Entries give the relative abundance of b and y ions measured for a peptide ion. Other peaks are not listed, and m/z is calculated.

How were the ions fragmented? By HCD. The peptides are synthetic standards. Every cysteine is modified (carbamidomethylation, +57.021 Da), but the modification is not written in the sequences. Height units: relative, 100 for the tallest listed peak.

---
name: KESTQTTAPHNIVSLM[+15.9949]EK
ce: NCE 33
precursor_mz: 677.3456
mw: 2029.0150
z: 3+
x: [147.113,212.099,258.145,276.155,345.177,388.693,423.191,536.275,541.267,543.784,574.283,592.311,598.289,623.307,627.829,654.831,675.331,678.353,704.365,722.375,728.877,747.881,776.378,792.906,804.423,835.459,843.430,847.416,877.941,886.946,942.462,944.468,949.502,951.467,1081.527,1086.561,1183.614,1254.651,1355.699,1456.746]
ab: [26.93,3.85,42.33,17.31,7.70,1.92,28.85,11.54,55.78,30.78,7.70,59.64,100.00,53.85,7.70,42.33,9.62,7.70,19.24,69.24,13.46,11.54,13.46,5.77,7.70,40.40,11.54,73.09,7.70,40.40,11.54,15.39,61.56,23.07,5.77,13.46,48.07,9.62,5.77,3.85]
ion: ["y1","y3^2","b2","y2","b3","b7^2","y3","y4","b10^2","y9^2","b5","y10^2","b11^2","y5","y11^2","b12^2","b6","y12^2","b13^2","y6","y13^2","b14^2","b7","y14^2","b15^2","y7","y15^2","b8","b16^2","y16^2","b17^2","b9","y8","y17^2","b10","y9","y10","y11","y12","y13"]

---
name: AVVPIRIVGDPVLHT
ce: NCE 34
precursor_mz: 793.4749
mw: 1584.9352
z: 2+
x: [171.113,257.124,270.181,370.208,559.340,566.330,636.419,658.888,733.946,905.593,1020.620,1117.673,1216.741,1316.769,1329.825]
ab: [14.00,54.00,4.00,10.00,5.00,14.00,3.00,2.00,2.00,2.00,100.00,2.00,17.00,4.00,29.00]
ion: ["b2","y2","b3","y3","b11^2","y5","b6","y12^2","b14^2","b9","b10","b11","b12","y12","b13"]

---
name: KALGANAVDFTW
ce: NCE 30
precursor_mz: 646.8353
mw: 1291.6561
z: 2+
x: [200.139,205.097,306.145,313.223,313.685,363.219,370.245,420.732,441.282,453.213,544.790,555.325,626.362,725.430,840.457,987.526,1088.573]
ab: [3.00,100.00,66.02,5.00,3.00,2.00,2.00,8.00,8.00,2.00,10.00,4.00,13.00,24.00,48.00,29.00,31.01]
ion: ["b2","y1","y2","b3","b7^2","b8^2","b4","b9^2","b5","y3","b11^2","b6","b7","b8","b9","b10","b11"]

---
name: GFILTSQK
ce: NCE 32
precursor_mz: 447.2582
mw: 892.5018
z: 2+
x: [147.113,205.097,275.171,318.181,362.203,463.251,576.335,689.419]
ab: [14.00,47.00,17.00,17.00,36.01,72.02,100.00,58.01]
ion: ["y1","b2","y2","b3","y3","y4","y5","y6"]

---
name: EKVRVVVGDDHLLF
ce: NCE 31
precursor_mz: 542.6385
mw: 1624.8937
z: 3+
x: [166.086,257.161,279.170,306.695,356.229,357.213,405.763,458.232,513.314,529.313,549.301,612.383,617.831,635.351,644.340,674.373,684.885,711.451,730.915,759.367,810.520,816.389,915.457,982.568,1014.525,1097.595]
ab: [47.00,2.00,39.99,5.00,6.00,4.00,3.00,4.00,2.00,4.00,17.00,5.00,100.00,6.00,9.00,40.99,17.00,11.00,10.00,2.00,2.00,29.00,20.00,2.00,1.00,9.00]
ion: ["y1","b4^2","y2","b5^2","b6^2","b3","b7^2","y8^2","b4","y4","b10^2","b5","b11^2","y11^2","y5","b12^2","y12^2","b6","b13^2","y6","b7","y7","y8","b9","y9","b10"]

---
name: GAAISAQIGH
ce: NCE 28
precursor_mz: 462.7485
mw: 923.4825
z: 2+
x: [129.066,156.077,200.103,213.098,306.659,313.187,326.182,363.201,398.719,400.219,454.241,471.256,525.278,612.310,725.394,796.431]
ab: [21.00,16.00,68.99,25.00,2.00,10.00,17.00,8.00,2.00,6.00,9.00,1.00,21.00,100.00,17.00,7.00]
ion: ["b2","y1","b3","y2","y6^2","b4","y3","y7^2","y8^2","b5","y4","b6","y5","y6","y7","y8"]

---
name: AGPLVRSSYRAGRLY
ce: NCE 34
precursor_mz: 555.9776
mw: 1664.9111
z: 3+
x: [129.066,182.081,226.119,295.165,339.203,368.217,438.271,449.748,508.288,536.780,544.304,579.325,594.372,608.333,614.831,664.365,686.384,720.907,742.926,768.436,898.489]
ab: [28.86,100.00,42.31,11.54,7.69,7.69,5.77,13.46,42.31,26.93,30.76,42.31,1.92,7.69,7.69,15.38,5.77,19.23,3.85,3.85,3.85]
ion: ["b2","y1","b3","y2","b4","y6^2","b5","y7^2","y4","y9^2","b10^2","y5","b6","b12^2","y10^2","y11^2","b13^2","y12^2","b14^2","b8","y7"]

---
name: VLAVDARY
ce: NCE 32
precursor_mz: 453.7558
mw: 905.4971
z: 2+
x: [182.081,213.160,284.197,338.182,409.219,524.246,623.315,694.352,807.436]
ab: [1.00,34.01,8.00,2.00,68.02,22.00,21.00,100.00,16.00]
ion: ["y1","b2","b3","y2","y3","y4","y5","y6","y7"]